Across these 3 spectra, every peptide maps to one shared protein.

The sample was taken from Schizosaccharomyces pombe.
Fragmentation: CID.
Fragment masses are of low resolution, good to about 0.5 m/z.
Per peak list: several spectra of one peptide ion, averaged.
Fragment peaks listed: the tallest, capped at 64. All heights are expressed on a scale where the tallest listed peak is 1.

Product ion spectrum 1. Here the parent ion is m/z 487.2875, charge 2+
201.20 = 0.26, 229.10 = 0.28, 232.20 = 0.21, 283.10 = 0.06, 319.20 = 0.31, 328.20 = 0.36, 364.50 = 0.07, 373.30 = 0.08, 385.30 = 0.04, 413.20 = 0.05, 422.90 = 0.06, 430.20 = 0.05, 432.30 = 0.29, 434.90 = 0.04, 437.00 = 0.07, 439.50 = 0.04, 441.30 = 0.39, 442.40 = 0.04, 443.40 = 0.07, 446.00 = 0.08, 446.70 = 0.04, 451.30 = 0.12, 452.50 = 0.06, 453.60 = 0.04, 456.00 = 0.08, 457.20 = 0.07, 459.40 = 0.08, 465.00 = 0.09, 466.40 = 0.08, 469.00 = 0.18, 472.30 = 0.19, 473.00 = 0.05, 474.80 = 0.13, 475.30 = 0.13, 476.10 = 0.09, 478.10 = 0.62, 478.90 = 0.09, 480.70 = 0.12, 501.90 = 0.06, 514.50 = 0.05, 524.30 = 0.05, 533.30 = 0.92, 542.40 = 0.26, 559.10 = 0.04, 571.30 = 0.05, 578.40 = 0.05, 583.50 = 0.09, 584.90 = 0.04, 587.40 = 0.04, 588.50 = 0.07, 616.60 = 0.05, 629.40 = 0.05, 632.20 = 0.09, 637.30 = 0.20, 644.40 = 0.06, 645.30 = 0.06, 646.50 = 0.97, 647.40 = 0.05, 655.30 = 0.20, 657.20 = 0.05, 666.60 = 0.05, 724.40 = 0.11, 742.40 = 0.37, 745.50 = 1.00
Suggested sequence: DIVITISGR
How sure: very strong, 99%
Assignments:
201.20 = 0.26 a_2, 229.10 = 0.28 b_2, 232.20 = 0.21 y_2, 283.10 = 0.06 ?, 319.20 = 0.31 y_3, 328.20 = 0.36 b_3, 364.50 = 0.07 ?, 373.30 = 0.08 y_7^2+, 385.30 = 0.04 ?, 413.20 = 0.05 ?, 422.90 = 0.06 ?, 430.20 = 0.05 ?, 432.30 = 0.29 y_4, 434.90 = 0.04 ?, 437.00 = 0.07 ?, 439.50 = 0.04 ?, 441.30 = 0.39 b_4, 442.40 = 0.04 b_4 M+1, 443.40 = 0.07 ?, 446.00 = 0.08 ?, 446.70 = 0.04 ?, 451.30 = 0.12 ?, 452.50 = 0.06 ?, 453.60 = 0.04 ?, 456.00 = 0.08 ?, 457.20 = 0.07 ?, 459.40 = 0.08 ?, 465.00 = 0.09 ?, 466.40 = 0.08 ?, 469.00 = 0.18 ?, 472.30 = 0.19 ?, 473.00 = 0.05 ?, 474.80 = 0.13 ?, 475.30 = 0.13 ?, 476.10 = 0.09 ?, 478.10 = 0.62 precursor-H2O^2+, 478.90 = 0.09 ?, 480.70 = 0.12 ?, 501.90 = 0.06 ?, 514.50 = 0.05 ?, 524.30 = 0.05 b_5-H2O, 533.30 = 0.92 y_5, 542.40 = 0.26 b_5, 559.10 = 0.04 ?, 571.30 = 0.05 ?, 578.40 = 0.05 ?, 583.50 = 0.09 ?, 584.90 = 0.04 ?, 587.40 = 0.04 ?, 588.50 = 0.07 ?, 616.60 = 0.05 ?, 629.40 = 0.05 y_6-NH3, 632.20 = 0.09 ?, 637.30 = 0.20 ?, 644.40 = 0.06 ?, 645.30 = 0.06 ?, 646.50 = 0.97 y_6, 647.40 = 0.05 y_6 M+1, 655.30 = 0.20 b_6, 657.20 = 0.05 ?, 666.60 = 0.05 ?, 724.40 = 0.11 b_7-H2O, 742.40 = 0.37 b_7, 745.50 = 1.00 y_7

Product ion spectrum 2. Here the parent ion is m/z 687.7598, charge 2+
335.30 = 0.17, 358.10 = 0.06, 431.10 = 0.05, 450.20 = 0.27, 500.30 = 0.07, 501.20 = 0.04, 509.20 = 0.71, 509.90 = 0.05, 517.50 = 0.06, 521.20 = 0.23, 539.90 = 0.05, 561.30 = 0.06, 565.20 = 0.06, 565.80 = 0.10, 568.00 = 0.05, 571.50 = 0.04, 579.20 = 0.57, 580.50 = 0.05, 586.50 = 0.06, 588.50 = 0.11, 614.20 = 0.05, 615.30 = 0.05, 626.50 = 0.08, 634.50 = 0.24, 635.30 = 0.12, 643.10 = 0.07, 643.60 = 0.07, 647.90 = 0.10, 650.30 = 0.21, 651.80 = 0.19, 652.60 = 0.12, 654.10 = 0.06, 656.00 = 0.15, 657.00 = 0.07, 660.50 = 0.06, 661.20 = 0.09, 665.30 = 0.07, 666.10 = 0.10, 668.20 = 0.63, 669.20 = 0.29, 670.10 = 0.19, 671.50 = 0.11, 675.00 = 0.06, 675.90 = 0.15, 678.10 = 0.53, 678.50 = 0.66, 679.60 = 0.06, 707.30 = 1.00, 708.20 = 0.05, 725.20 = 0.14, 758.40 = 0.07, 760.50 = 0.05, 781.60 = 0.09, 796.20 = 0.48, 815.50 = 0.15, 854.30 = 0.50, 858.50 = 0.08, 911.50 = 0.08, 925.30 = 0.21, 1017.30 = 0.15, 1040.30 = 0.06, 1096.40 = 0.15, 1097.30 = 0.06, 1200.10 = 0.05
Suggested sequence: C(+39.99)TIYM(+15.99)GAEDC(+57.02)R
How sure: very strong, 99%
Assignments:
335.30 = 0.17 ?, 358.10 = 0.06 b_3, 431.10 = 0.05 ?, 450.20 = 0.27 y_3, 500.30 = 0.07 ?, 501.20 = 0.04 ?, 509.20 = 0.71 y_8^2+, 509.90 = 0.05 ?, 517.50 = 0.06 ?, 521.20 = 0.23 b_4, 539.90 = 0.05 ?, 561.30 = 0.06 ?, 565.20 = 0.06 ?, 565.80 = 0.10 y_9^2+, 568.00 = 0.05 ?, 571.50 = 0.04 ?, 579.20 = 0.57 y_4, 580.50 = 0.05 ?, 586.50 = 0.06 ?, 588.50 = 0.11 ?, 614.20 = 0.05 ?, 615.30 = 0.05 ?, 626.50 = 0.08 ?, 634.50 = 0.24 ?, 635.30 = 0.12 ?, 643.10 = 0.07 ?, 643.60 = 0.07 ?, 647.90 = 0.10 ?, 650.30 = 0.21 y_5, 651.80 = 0.19 ?, 652.60 = 0.12 ?, 654.10 = 0.06 ?, 656.00 = 0.15 ?, 657.00 = 0.07 ?, 660.50 = 0.06 ?, 661.20 = 0.09 ?, 665.30 = 0.07 ?, 666.10 = 0.10 ?, 668.20 = 0.63 b_5, 669.20 = 0.29 b_5 M+1, 670.10 = 0.19 ?, 671.50 = 0.11 ?, 675.00 = 0.06 ?, 675.90 = 0.15 ?, 678.10 = 0.53 ?, 678.50 = 0.66 precursor-H2O^2+, 679.60 = 0.06 ?, 707.30 = 1.00 y_6, 708.20 = 0.05 y_6 M+1, 725.20 = 0.14 b_6, 758.40 = 0.07 ?, 760.50 = 0.05 ?, 781.60 = 0.09 ?, 796.20 = 0.48 b_7, 815.50 = 0.15 ?, 854.30 = 0.50 y_7, 858.50 = 0.08 ?, 911.50 = 0.08 ?, 925.30 = 0.21 b_8, 1017.30 = 0.15 y_8, 1040.30 = 0.06 b_9, 1096.40 = 0.15 ?, 1097.30 = 0.06 ?, 1200.10 = 0.05 ?

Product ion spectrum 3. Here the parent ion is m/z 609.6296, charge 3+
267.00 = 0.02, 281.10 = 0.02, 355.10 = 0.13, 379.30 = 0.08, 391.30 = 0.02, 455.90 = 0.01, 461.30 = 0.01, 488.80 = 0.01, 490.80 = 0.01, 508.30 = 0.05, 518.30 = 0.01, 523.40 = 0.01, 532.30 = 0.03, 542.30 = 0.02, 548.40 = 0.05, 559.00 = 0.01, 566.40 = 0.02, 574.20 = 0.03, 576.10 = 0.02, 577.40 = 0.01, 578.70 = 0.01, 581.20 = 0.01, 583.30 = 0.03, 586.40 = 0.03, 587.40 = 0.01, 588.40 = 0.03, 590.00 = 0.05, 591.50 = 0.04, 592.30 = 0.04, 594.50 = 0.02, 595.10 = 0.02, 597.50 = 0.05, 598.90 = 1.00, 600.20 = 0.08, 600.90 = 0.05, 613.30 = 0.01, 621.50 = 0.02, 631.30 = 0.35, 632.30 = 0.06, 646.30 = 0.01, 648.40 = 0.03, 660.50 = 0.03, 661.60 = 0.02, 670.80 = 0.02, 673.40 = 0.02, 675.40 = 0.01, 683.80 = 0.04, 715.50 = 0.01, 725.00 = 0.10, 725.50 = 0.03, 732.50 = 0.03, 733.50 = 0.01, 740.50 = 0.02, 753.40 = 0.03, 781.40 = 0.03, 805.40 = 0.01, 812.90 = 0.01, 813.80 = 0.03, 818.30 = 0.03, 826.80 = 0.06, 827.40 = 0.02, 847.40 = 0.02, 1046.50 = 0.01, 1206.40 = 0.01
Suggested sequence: AEFIAVTDAQC(+57.02)LEGFR
How sure: very strong, 99%
Assignments:
267.00 = 0.02 ?, 281.10 = 0.02 ?, 355.10 = 0.13 ?, 379.30 = 0.08 y_3, 391.30 = 0.02 ?, 455.90 = 0.01 ?, 461.30 = 0.01 ?, 488.80 = 0.01 ?, 490.80 = 0.01 ?, 508.30 = 0.05 y_4, 518.30 = 0.01 ?, 523.40 = 0.01 ?, 532.30 = 0.03 b_5, 542.30 = 0.02 ?, 548.40 = 0.05 y_9^2+, 559.00 = 0.01 ?, 566.40 = 0.02 ?, 574.20 = 0.03 ?, 576.10 = 0.02 ?, 577.40 = 0.01 ?, 578.70 = 0.01 ?, 581.20 = 0.01 ?, 583.30 = 0.03 ?, 586.40 = 0.03 ?, 587.40 = 0.01 ?, 588.40 = 0.03 ?, 590.00 = 0.05 y_10-H2O^2+, 591.50 = 0.04 ?, 592.30 = 0.04 ?, 594.50 = 0.02 ?, 595.10 = 0.02 ?, 597.50 = 0.05 ?, 598.90 = 1.00 y_10^2+, 600.20 = 0.08 ?, 600.90 = 0.05 ?, 613.30 = 0.01 ?, 621.50 = 0.02 ?, 631.30 = 0.35 b_6, 632.30 = 0.06 b_6 M+1, 646.30 = 0.01 ?, 648.40 = 0.03 y_11^2+, 660.50 = 0.03 b_12^2+, 661.60 = 0.02 ?, 670.80 = 0.02 ?, 673.40 = 0.02 ?, 675.40 = 0.01 ?, 683.80 = 0.04 y_12^2+, 715.50 = 0.01 ?, 725.00 = 0.10 b_13^2+, 725.50 = 0.03 ?, 732.50 = 0.03 b_7, 733.50 = 0.01 b_7 M+1, 740.50 = 0.02 ?, 753.40 = 0.03 b_14^2+, 781.40 = 0.03 y_6, 805.40 = 0.01 ?, 812.90 = 0.01 ?, 813.80 = 0.03 y_14^2+, 818.30 = 0.03 ?, 826.80 = 0.06 ?, 827.40 = 0.02 ?, 847.40 = 0.02 ?, 1046.50 = 0.01 ?, 1206.40 = 0.01 ?

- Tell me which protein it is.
  Tryptophan synthase (trp2, O13831).

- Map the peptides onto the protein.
  CTIYMGAEDCR (424-434), AEFIAVTDAQCLEGFR (616-631), DIVITISGR (664-672).

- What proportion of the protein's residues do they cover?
  Sequence coverage is 5% (36 of 697 residues).